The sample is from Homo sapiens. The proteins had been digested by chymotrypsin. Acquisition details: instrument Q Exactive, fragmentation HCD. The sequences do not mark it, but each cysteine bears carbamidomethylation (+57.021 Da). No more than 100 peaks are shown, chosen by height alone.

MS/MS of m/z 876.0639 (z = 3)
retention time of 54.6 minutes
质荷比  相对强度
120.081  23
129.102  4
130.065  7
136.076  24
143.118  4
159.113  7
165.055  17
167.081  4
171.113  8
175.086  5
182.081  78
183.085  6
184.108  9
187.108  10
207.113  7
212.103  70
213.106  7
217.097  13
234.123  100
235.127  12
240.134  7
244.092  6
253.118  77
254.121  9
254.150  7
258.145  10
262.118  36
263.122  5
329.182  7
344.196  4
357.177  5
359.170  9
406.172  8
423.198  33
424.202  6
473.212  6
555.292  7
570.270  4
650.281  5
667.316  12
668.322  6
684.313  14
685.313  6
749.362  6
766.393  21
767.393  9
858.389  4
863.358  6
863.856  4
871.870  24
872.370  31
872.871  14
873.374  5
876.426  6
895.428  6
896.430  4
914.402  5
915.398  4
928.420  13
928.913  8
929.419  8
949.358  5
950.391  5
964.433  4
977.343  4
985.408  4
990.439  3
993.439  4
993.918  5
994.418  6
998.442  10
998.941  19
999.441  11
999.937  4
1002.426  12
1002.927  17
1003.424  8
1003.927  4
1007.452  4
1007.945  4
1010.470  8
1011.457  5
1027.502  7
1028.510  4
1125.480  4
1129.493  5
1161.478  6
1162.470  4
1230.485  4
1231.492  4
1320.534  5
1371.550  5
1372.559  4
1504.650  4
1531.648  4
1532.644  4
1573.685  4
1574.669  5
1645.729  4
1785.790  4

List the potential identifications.
NFPNPNPFVEDDMDKNEIASVAY, 99%

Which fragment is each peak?
120.081 → Imm-F
136.076 → Imm-Y
143.118 → int(VA-CO)
159.113 → int(SV-CO)
171.113 → int(VA)
182.081 → y1
183.085 → y1 M+1
184.108 → int(PN-CO)
187.108 → int(SV)
212.103 → int(PN)
213.106 → int(PN) M+1
234.123 → a2
235.127 → a2 M+1
240.134 → int(ASV-H2O)
244.092 → int(NE)
253.118 → y2
254.121 → y2 M+1
258.145 → int(ASV)
262.118 → b2
263.122 → b2 M+1
329.182 → int(ASVA)
344.196 → int(PFV)
357.177 → int(NEI)
359.170 → b3
423.198 → int(PNPN)
424.202 → int(PNPN) M+1
473.212 → b4
555.292 → int(PNPFV)
570.270 → b5
667.316 → int(PNPNPF)
668.322 → int(PNPNPF) M+1
684.313 → b6
685.313 → b6 M+1
871.870 → b15-H2O++
872.370 → b15-NH3++
872.871 → b15-NH3++ M+1
873.374 → b15-NH3++ M+2
914.402 → y16-H2O++
928.420 → b8
929.419 → b8 M+1
993.439 → b17-H2O++
993.918 → b17-NH3++
994.418 → b17-NH3++ M+1
1002.426 → b17++
1002.927 → b17++ M+1
1003.424 → b17++ M+2
1003.927 → b17++ M+3
1010.470 → b9-NH3
1027.502 → b9
1028.510 → b9 M+1
1129.493 → b20-NH3++

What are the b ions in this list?
b2, b3, b4, b5, b6, b8, b9 and b17.

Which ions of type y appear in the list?
y1 and y2.